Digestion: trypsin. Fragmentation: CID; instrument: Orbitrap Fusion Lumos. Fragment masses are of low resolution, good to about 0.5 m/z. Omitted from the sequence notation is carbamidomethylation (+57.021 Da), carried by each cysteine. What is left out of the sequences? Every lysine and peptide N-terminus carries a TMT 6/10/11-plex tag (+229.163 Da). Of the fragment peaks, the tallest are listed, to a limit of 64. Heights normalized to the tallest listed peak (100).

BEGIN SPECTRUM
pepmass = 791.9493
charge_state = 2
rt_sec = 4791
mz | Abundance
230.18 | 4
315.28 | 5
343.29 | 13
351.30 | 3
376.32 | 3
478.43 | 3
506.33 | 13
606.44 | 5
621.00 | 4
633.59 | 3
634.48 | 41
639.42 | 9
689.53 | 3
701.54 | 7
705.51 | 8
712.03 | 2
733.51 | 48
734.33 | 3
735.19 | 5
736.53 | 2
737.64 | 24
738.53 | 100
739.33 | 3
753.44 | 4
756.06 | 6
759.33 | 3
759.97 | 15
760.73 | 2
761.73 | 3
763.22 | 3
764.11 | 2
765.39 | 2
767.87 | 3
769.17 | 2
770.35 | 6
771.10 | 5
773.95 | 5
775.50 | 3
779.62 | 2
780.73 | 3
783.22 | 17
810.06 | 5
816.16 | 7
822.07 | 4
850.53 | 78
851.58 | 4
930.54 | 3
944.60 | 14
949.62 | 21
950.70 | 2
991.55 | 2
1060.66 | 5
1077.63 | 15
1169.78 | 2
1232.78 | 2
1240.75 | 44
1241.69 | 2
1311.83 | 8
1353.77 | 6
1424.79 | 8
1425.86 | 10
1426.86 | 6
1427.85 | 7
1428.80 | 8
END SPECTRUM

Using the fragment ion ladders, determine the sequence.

The 2+ precursor ion, m/z 791.9493, has neutral mass 1581.884 Da.

y-ion ladder, read starting at the C-terminus, from H2O plus a proton (19.018):
y ion 639.42: +620.40 = an open gap
y ion 753.44: +114.02 = N
y ion 850.53: +97.09 = P
y ion 949.62: +99.09 = V
y ion 1077.63: +128.01 = Q
y ion 1240.75: +163.12 = Y
How far from the last y ion to MH+? 342.14 = L/I with the terminal +229.16

b ladder, read from the N-terminal end, beginning with a proton (1.007):
b2 506.33: +505.32 = a gap (could be E + F, or E + M(+15.99), or L/I + Y, after taking off the terminal +229.16, in either order)
b3 634.48: +128.15 = Q
b4 733.51: +99.03 = V
b6 944.60: +211.09 = a gap (could be N + P, in either order)
b8 1169.78: +225.18 = a gap (could be P + Q, in either order)
b10 1311.83: +142.05 = maybe A + A
What is left from the last b ion to MH+ less water: 253.05 = a gap (could be P + R, in either order)

Combined: LYQVPN[225.18 Da][142.05 Da][253.05 Da]. These steps give only the mass of each gap. I and L are not distinguished.

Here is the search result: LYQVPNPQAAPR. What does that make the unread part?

225.18 = PQ (calculated 225.111)
142.05 = AA (calculated 142.074)
253.05 = PR (calculated 253.154)
Total: 1581.883 Da calculated, 1581.884 Da from the precursor.

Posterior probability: 0.99
Fragment annotation: 315.28 a1; 343.29 y3 or b1; 478.43 a2; 506.33 b2; 606.44 a3; 634.48 b3; 639.42 y6; 705.51 a4; 733.51 b4; 734.33 b4 isotope; 736.53 y7-NH3; 753.44 y7; 783.22 precursor-H2O++; 850.53 y8; 851.58 y8 isotope; 944.60 b6; 949.62 y9; 950.70 y9 isotope; 1060.66 y10-NH3; 1077.63 y10; 1169.78 b8; 1240.75 y11; 1241.69 y11 isotope; 1311.83 b10